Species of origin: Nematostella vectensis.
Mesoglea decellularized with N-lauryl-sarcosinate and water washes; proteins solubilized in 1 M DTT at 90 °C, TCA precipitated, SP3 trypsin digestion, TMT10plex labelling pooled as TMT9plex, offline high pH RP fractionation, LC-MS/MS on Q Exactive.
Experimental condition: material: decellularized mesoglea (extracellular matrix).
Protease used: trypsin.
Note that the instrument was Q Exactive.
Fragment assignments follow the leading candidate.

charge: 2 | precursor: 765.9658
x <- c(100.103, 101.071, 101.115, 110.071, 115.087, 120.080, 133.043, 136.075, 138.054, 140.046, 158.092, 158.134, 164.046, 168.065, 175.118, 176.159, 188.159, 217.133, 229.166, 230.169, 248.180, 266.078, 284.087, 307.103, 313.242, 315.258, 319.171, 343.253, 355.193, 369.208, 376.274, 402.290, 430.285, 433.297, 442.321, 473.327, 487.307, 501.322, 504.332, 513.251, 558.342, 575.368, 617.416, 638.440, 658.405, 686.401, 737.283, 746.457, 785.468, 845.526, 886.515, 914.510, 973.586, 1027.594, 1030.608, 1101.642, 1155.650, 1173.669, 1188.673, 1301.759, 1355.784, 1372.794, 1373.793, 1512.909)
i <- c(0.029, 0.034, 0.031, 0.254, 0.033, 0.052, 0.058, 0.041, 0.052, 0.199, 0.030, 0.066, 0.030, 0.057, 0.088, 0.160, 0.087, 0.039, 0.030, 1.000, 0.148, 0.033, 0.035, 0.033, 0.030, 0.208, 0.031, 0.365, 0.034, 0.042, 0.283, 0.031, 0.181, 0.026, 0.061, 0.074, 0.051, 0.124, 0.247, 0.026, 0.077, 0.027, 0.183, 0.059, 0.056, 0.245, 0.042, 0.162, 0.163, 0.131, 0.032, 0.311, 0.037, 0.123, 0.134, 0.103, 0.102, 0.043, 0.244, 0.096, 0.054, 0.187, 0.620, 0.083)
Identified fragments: 376.274 [y1] | 504.332 [y2] | 617.416 [y3] | 746.457 [y4] | 845.526 [y5] | 973.586 [y6] | 1030.608 [y7] | 1101.642 [y8] | 1188.673 [y9] | 343.253 [b1] | 430.285 [b2] | 501.322 [b3] | 558.342 [b4] | 686.401 [b5] | 785.468 [b6] | 914.510 [b7] | 1027.594 [b8] | 1155.650 [b9] | 315.258 [a1] | 402.290 [a2] | 473.327 [a3] | 658.405 [a5] | 886.515 [a7] | 101.071 [immonium Q] | 230.169 [cleaved tag]
Putative IDs:
* (+229.16)-LSAGQVEIQK(+229.16) | near certain, 99%
Mods: a TMT 6/10/11-plex tag on the N-terminus and a TMT 6/10/11-plex tag on K10
Chemical formula: C62[13C]8H121N15[15N]2O20
Precursor error: -0.8 ppm
Explained intensity: 60%
Cleavages seen: 9 of 9
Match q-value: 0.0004
From protein: Uncharacterized protein (NEMVEDRAFT_v1g217186, A7STC3)
Position in protein: 88-97
Observed mass: 1529.917 Da
Residues whose order the peaks leave open: none